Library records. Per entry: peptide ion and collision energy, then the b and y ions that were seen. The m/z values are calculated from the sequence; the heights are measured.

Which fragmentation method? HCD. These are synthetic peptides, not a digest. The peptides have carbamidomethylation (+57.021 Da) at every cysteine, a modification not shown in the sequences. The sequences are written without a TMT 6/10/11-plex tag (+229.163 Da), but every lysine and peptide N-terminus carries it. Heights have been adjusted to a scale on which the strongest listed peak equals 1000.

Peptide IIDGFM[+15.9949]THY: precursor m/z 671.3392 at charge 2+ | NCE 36
- 182.081 20 <y_1>
- 319.140 660 <y_2>
- 343.254 310 <b_1>
- 420.188 130 <y_3>
- 456.338 210 <b_2>
- 567.223 20 <y_4>
- 571.365 660 <b_3>
- 580.802 40 <b_8(2+)>
- 628.387 570 <b_4>
- 771.313 40 <y_6>
- 775.455 1000 <b_5>
- 886.340 10 <y_7>
- 922.491 270 <b_6>
- 999.424 20 <y_8>
- 1023.538 170 <b_7>

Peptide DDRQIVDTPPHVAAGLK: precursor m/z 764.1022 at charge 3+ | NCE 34
- 308.666 60 <b_3(2+)>
- 345.197 330 <b_1>
- 372.696 100 <b_4(2+)>
- 376.276 660 <y_1>
- 429.238 100 <b_5(2+)>
- 460.224 130 <b_2>
- 462.795 80 <y_7(2+)>
- 478.772 70 <b_6(2+)>
- 489.360 150 <y_2>
- 511.321 60 <y_8(2+)>
- 536.285 840 <b_7(2+)>
- 546.381 480 <y_3>
- 559.848 310 <y_9(2+)>
- 586.809 230 <b_8(2+)>
- 610.372 80 <y_10(2+)>
- 616.325 60 <b_3>
- 617.418 500 <y_4>
- 635.335 460 <b_9(2+)>
- 683.862 260 <b_10(2+)>
- 688.456 1000 <y_5>
- 744.384 30 <b_4>
- 752.391 420 <b_11(2+)>
- 787.524 390 <y_6>
- 801.925 140 <b_12(2+)>
- 837.444 50 <b_13(2+)>
- 857.468 40 <b_5>
- 924.583 170 <y_7>
- 956.536 60 <b_6>
- 973.555 60 <y_16(2+)>
- 1021.636 160 <y_8>
- 1071.563 400 <b_7>
- 1118.688 30 <y_9>
- 1172.611 110 <b_8>
- 1219.736 30 <y_10>

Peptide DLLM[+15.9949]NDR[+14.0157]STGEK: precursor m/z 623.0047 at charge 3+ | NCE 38
- 345.197 1000 <b_1>
- 376.276 220 <y_1>
- 458.281 290 <b_2>
- 460.772 720 <y_6(2+)>
- 505.318 90 <y_2>
- 518.285 90 <y_7(2+)>
- 562.340 350 <y_3>
- 571.365 350 <b_3>
- 575.307 110 <y_8(2+)>
- 602.813 50 <b_8(2+)>
- 663.387 290 <y_4>
- 718.401 50 <b_4>
- 746.369 50 <b_11(2+)>
- 750.419 350 <y_5>
- 761.908 80 <y_11(2+)>
- 947.471 60 <b_6>

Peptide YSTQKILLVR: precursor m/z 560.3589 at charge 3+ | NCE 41
- 175.119 1000 <y_1>
- 274.187 80 <y_2>
- 387.271 90 <y_3>
- 393.234 150 <b_1>
- 480.266 100 <b_2>
- 500.355 100 <y_4>
- 533.818 840 <b_5(2+)>
- 549.882 30 <y_7(2+)>
- 581.313 90 <b_3>
- 590.361 660 <b_6(2+)>
- 600.406 80 <y_8(2+)>
- 613.440 80 <y_5>
- 643.922 220 <y_9(2+)>
- 646.903 600 <b_7(2+)>
- 703.445 230 <b_8(2+)>
- 709.372 110 <b_4>
- 752.979 160 <b_9(2+)>
- 970.697 20 <y_6>
- 1066.630 20 <b_5>
- 1199.804 20 <y_8>
- 1286.836 20 <y_9>

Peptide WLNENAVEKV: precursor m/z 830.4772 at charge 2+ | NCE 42
- 416.250 1000 <b_1>
- 475.344 460 <y_2>
- 529.334 370 <b_2>
- 604.387 390 <y_3>
- 643.377 290 <b_3>
- 703.455 160 <y_4>
- 771.938 20 <b_9(2+)>
- 772.419 280 <b_4>
- 774.492 130 <y_5>
- 886.462 320 <b_5>
- 888.535 100 <y_6>
- 957.499 260 <b_6>
- 1017.578 40 <y_7>
- 1056.568 110 <b_7>
- 1131.621 70 <y_8>
- 1185.610 80 <b_8>
- 1244.705 50 <y_9>

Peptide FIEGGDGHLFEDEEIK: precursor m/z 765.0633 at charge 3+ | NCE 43
- 376.276 450 <y_1>
- 377.239 280 <b_1>
- 489.360 220 <y_2>
- 490.323 200 <b_2>
- 521.761 280 <b_8(2+)>
- 578.303 30 <b_9(2+)>
- 618.402 130 <y_3>
- 619.365 230 <b_3>
- 676.387 80 <b_4>
- 733.408 80 <b_5>
- 747.445 140 <y_4>
- 773.872 20 <b_12(2+)>
- 848.435 610 <b_6>
- 862.472 130 <y_5>
- 905.457 1000 <b_7>
- 991.515 90 <y_6>
- 1042.516 60 <b_8>
- 1138.583 110 <y_7>
- 1251.667 30 <y_8>

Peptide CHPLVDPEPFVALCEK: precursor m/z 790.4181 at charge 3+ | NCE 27
- 264.134 20 <b_2(2+)>
- 312.660 50 <b_3(2+)>
- 333.178 100 <y_3(2+)>
- 369.202 280 <b_4(2+)>
- 376.276 320 <y_1>
- 389.720 70 <y_4(2+)>
- 390.201 40 <b_1>
- 418.736 230 <b_5(2+)>
- 425.239 110 <y_5(2+)>
- 474.773 50 <y_6(2+)>
- 476.250 910 <b_6(2+)>
- 505.318 380 <y_2>
- 524.776 100 <b_7(2+)>
- 527.260 450 <b_2>
- 589.297 790 <b_8(2+)>
- 596.833 750 <y_8(2+)>
- 637.824 310 <b_9(2+)>
- 661.355 10 <y_9(2+)>
- 665.349 1000 <y_3>
- 709.881 150 <y_10(2+)>
- 711.358 670 <b_10(2+)>
- 737.397 140 <b_4>
- 760.892 530 <b_11(2+)>
- 767.395 20 <y_11(2+)>
- 778.433 600 <y_4>
- 796.411 540 <b_12(2+)>
- 836.465 270 <b_5>
- 849.470 800 <y_5>
- 852.953 60 <b_13(2+)>
- 921.997 20 <y_14(2+)>
- 932.968 20 <b_14(2+)>
- 948.539 190 <y_6>
- 951.492 550 <b_6>
- 1095.607 60 <y_7>
- 1177.587 310 <b_8>
- 1192.660 250 <y_8>
- 1321.702 20 <y_9>
- 1418.755 60 <y_10>
- 1421.708 10 <b_10>
- 1533.782 10 <y_11>

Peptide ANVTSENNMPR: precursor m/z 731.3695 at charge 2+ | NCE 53
- 175.119 450 <y_1>
- 272.172 380 <y_2>
- 301.207 610 <b_1>
- 403.212 70 <y_3>
- 415.250 1000 <b_2>
- 514.319 320 <b_3>
- 517.255 60 <y_4>
- 615.366 190 <b_4>
- 631.298 50 <y_5>
- 702.398 100 <b_5>
- 760.341 10 <y_6>
- 831.441 70 <b_6>
- 847.373 10 <y_7>
- 945.484 30 <b_7>

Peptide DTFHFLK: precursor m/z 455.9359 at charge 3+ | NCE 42
- 345.197 420 <b_1>
- 365.690 90 <b_4(2+)>
- 376.276 750 <y_1>
- 446.245 980 <b_2>
- 489.360 710 <y_2>
- 593.313 1000 <b_3>
- 636.428 390 <y_3>
- 730.372 90 <b_4>
- 773.487 20 <y_4>

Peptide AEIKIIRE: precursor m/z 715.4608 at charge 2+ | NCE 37
- 301.207 430 <b_1>
- 304.162 220 <y_2>
- 417.246 170 <y_3>
- 430.250 630 <b_2>
- 450.800 280 <b_4(2+)>
- 500.839 210 <y_6(2+)>
- 507.342 320 <b_5(2+)>
- 530.330 140 <y_4>
- 543.334 240 <b_3>
- 563.884 440 <b_6(2+)>
- 641.934 1000 <b_7(2+)>
- 887.588 190 <y_5>
- 900.592 120 <b_4>
- 1000.672 340 <y_6>
- 1013.676 180 <b_5>
- 1126.760 190 <b_6>
- 1129.714 150 <y_7>

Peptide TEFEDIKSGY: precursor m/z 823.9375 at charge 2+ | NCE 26
- 331.218 136 <b_1>
- 460.260 227 <b_2>
- 607.329 91 <b_3>
- 661.374 545 <b_7(2+)>
- 683.393 227 <y_4>
- 704.890 318 <b_8(2+)>
- 733.401 318 <b_9(2+)>
- 736.371 182 <b_4>
- 796.477 864 <y_5>
- 851.398 1000 <b_5>
- 911.504 227 <y_6>
- 964.482 136 <b_6>
- 1040.546 91 <y_7>
- 1187.615 273 <y_8>
- 1316.657 182 <y_9>

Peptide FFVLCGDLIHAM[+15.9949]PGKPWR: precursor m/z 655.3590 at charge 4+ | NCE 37
- 175.119 120 <y_1>
- 377.239 190 <b_1>
- 436.769 20 <y_5(2+)>
- 442.243 260 <y_9(3+)>
- 458.251 120 <y_3>
- 479.938 30 <y_10(3+)>
- 485.295 380 <y_6(2+)>
- 517.632 30 <y_11(3+)>
- 524.307 600 <b_2>
- 555.975 10 <y_12(3+)>
- 558.813 100 <y_7(2+)>
- 574.982 20 <y_13(3+)>
- 594.331 310 <y_8(2+)>
- 623.375 1000 <b_3>
- 628.325 40 <y_14(3+)>
- 662.861 420 <y_9(2+)>
- 716.386 70 <b_10(2+)>
- 719.403 120 <y_10(2+)>
- 736.460 580 <b_4>
- 751.905 30 <b_11(2+)>
- 775.945 60 <y_11(2+)>
- 833.458 30 <y_12(2+)>
- 861.969 60 <y_13(2+)>
- 896.490 70 <b_5>
- 941.984 40 <y_14(2+)>
- 953.512 40 <b_6>
- 969.583 150 <y_6>
- 1068.539 390 <b_7>
- 1116.619 10 <y_7>
- 1181.623 130 <b_8>
- 1187.656 10 <y_8>
- 1294.707 50 <b_9>